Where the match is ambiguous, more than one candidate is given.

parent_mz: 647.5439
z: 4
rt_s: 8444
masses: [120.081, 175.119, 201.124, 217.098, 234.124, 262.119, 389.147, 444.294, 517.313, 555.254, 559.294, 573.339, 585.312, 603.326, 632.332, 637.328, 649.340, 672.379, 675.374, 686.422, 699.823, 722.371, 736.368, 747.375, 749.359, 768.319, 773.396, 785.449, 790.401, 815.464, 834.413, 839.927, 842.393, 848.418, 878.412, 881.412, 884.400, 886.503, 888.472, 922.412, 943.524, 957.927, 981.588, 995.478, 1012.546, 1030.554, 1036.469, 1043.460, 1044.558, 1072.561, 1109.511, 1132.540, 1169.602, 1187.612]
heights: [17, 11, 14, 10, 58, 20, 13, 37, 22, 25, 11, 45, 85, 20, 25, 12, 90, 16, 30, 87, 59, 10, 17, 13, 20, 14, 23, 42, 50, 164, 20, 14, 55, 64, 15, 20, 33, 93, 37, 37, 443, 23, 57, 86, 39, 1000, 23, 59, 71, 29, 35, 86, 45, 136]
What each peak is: {"y1+": 175.119, "y4+": 517.313, "y5+": 632.332, "y6+": 747.375, "y7+": 848.418, "y8+": 995.478, "y9+": 1132.540, "y11++": 699.823, "y12++": 749.359, "y13++": 842.393, "y14++": 922.412, "y15++": 957.927, "y17++": 1043.460, "b3+": 389.147, "Imm-F": 120.081}
Proposed sequence: LC[Carbamidomethyl]DLGNAC[Carbamidomethyl]WVHEHFTDDIQTR
Estimated confidence: 99%
Alternative assignments: none found
Elemental formula: C110H163N33O36S2
Calculated monoisotopic mass: 2586.1380 Da
Mass error: +3.3 ppm
Protein's organism: Toxoplasma gondii
Precursor neutral mass: 2586.146 Da
Residues the ladder does not order: L1-D3, G5-N6, H11-E12, I18-T20

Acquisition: Species in the dataset: Homo sapiens and Toxoplasma gondii RH. The peptides result from digestion with trypsin. The mass spectrometer was Q Exactive HF.